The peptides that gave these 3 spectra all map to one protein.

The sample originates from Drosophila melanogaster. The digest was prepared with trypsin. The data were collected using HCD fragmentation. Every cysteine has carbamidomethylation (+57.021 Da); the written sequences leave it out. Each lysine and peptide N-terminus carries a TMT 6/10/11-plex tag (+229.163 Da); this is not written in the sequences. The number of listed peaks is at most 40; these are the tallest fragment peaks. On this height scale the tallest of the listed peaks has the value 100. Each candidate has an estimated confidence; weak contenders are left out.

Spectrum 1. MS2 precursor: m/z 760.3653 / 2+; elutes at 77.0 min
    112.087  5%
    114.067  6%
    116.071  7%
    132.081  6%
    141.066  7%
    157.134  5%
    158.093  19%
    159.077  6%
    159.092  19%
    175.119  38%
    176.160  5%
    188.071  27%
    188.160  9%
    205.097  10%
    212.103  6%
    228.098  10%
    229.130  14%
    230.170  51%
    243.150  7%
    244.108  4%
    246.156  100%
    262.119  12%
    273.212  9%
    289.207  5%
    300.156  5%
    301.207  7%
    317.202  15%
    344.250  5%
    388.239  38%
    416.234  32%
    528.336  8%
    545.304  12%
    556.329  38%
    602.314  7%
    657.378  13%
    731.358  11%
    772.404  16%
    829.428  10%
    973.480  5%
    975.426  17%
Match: ADWEEDLADAR
How sure: high
Peak annotations:
175.119 → y1
246.156 → y2
545.304 → y5
301.207 → b1
416.234 → b2
602.314 → b3
731.358 → b4
975.426 → b6
158.093 → y1-NH3
229.130 → y2-NH3
273.212 → a1
388.239 → a2
300.156 → DLA internal
112.087 → imm(R-NH3)
159.092 → imm(W)
230.170 → intact tag

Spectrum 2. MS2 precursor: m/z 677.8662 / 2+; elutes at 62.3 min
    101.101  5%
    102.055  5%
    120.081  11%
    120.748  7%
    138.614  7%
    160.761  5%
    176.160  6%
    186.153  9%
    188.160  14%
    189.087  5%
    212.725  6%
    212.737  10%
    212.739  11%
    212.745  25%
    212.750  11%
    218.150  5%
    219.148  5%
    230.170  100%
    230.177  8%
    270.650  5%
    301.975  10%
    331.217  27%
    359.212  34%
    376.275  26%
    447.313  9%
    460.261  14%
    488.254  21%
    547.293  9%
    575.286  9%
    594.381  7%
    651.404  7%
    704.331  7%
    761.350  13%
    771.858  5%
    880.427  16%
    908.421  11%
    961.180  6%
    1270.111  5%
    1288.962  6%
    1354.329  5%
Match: EESEGFAK
How sure: high
Peak annotations:
376.275 → y1
447.313 → y2
594.381 → y3
651.404 → y4
359.212 → b1
488.254 → b2
575.286 → b3
704.331 → b4
761.350 → b5
908.421 → b6
331.217 → a1
460.261 → a2
547.293 → a3
880.427 → a6
102.055 → imm(E)
120.081 → imm(F)
230.170 → intact tag

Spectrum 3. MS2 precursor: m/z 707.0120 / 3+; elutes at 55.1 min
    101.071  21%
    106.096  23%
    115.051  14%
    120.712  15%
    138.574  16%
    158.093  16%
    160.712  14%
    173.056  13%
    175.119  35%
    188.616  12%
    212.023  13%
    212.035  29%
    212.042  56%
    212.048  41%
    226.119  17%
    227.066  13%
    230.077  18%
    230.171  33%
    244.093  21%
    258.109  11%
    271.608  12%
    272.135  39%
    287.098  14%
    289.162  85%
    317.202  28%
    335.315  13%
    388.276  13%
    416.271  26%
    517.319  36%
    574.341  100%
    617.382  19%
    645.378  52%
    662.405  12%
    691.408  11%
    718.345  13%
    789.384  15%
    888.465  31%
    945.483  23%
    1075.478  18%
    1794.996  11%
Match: SVTGAQDGVGGGDAAATADNR
How sure: high
Peak annotations:
175.119 → y1
289.162 → y2
718.345 → y7
789.384 → y8
1075.478 → y12
317.202 → b1
416.271 → b2
517.319 → b3
574.341 → b4
645.378 → b5
888.465 → b7
945.483 → b8
158.093 → y1-NH3
272.135 → y2-NH3
388.276 → a2
617.382 → a5
115.051 → GG internal
173.056 → DG internal
230.077 → DN internal
244.093 → QD internal
258.109 → DAA internal
287.098 → GGGD internal
101.071 → imm(Q)
230.171 → intact tag

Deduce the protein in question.
THO complex subunit 2 (tho2, E2QCS8).